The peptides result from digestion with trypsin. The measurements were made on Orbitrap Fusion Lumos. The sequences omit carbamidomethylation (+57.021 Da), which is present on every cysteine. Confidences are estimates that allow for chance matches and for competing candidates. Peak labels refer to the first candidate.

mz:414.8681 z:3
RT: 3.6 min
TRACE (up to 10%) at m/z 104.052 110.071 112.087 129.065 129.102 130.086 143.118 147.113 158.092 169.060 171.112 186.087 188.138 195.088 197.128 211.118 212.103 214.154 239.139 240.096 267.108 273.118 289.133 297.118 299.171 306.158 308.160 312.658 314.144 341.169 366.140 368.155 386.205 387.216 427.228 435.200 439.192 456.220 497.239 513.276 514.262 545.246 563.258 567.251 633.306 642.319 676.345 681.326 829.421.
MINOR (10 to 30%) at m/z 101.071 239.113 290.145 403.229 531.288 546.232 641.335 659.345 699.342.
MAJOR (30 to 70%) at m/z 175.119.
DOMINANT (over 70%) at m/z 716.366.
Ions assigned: immonium Q = 101.071, immonium M = 104.052, immonium H = 110.071, immonium R-17 = 112.087, y1-17 = 158.092, y1 = 175.119, a2 = 211.118, b2 = 239.113, y2-17 = 289.133, y2 = 306.158, b3 = 368.155, y3 = 435.200, b4 = 439.192, y4-18 = 545.246, y4-17 = 546.232, y4 = 563.258, b5 = 567.251, y5 = 676.345
Matches:
* THEAQIQEMR: firm
Molecular formula: C50H83N17O18S | Calculated monoisotopic mass: 1241.5823 Da | Precursor error: +0.2 ppm | Cleavages seen: 8 of 9 | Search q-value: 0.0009 | Precursor neutral mass: 1241.582 Da | Order not shown by the fragments: T1-H2
Likely also present: IGQQIDR, charge 2, m/z 415.23; its peaks: b2 = 171.112, y2 = 290.145, b3 = 299.171, y3 = 403.229, b4 = 427.228, y4 = 531.288, y5 = 659.345, y6 = 716.366